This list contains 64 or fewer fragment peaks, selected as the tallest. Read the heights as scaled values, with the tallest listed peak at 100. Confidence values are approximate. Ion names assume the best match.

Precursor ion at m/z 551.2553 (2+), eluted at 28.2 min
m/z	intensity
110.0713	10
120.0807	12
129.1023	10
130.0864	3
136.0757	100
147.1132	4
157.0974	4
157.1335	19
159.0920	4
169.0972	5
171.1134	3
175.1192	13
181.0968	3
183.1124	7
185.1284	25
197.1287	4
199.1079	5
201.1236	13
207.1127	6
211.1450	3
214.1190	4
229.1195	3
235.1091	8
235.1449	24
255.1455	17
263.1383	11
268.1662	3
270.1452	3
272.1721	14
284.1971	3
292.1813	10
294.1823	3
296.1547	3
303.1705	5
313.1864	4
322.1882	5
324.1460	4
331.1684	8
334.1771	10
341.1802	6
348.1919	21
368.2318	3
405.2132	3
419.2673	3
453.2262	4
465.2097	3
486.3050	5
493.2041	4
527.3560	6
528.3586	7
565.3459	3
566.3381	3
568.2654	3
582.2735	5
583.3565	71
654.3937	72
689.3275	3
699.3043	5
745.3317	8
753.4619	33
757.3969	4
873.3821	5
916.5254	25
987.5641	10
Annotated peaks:
imm. F	120.0807
imm. Y	136.0757
y1	175.1192
a2	201.1236
b2	229.1195
y2	322.1882
y3	453.2262
y4	582.2735
y5	745.3317
y6	873.3821
Leading candidate: EVQYEMFR, confident, 99%
Molecular formula: C49H72N12O15S
Error: -0.0 ppm
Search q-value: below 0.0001
From protein: Teneurin-2 (TENM2, Q9NT68)
Protein positions: 2162-2169
Protein's organism: Homo sapiens
Measured neutral mass: 1100.496 Da
Stretches of unproven order: E1-V2
Apparently also in the isolation window: LAYVAPTIPR (2+), giving b2 185.1284, y2 272.1721, b3 348.1919, y4 486.3050, y5 583.3565, y6 654.3937, y7 753.4619, y8 916.5254, y9 987.5641

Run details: Species: Homo sapiens. Experimental condition: strain: U2OS; material: cells; genotype: TMEM55B wild type-GFP expression (adenovirus); treatment: sodium arsenite; dose: 300 µM; time: 2 h; extract: GFP pull-down, gel band, chymotrypsin digest. The measurements used Orbitrap Fusion Lumos as the mass spectrometer and HCD for fragmentation.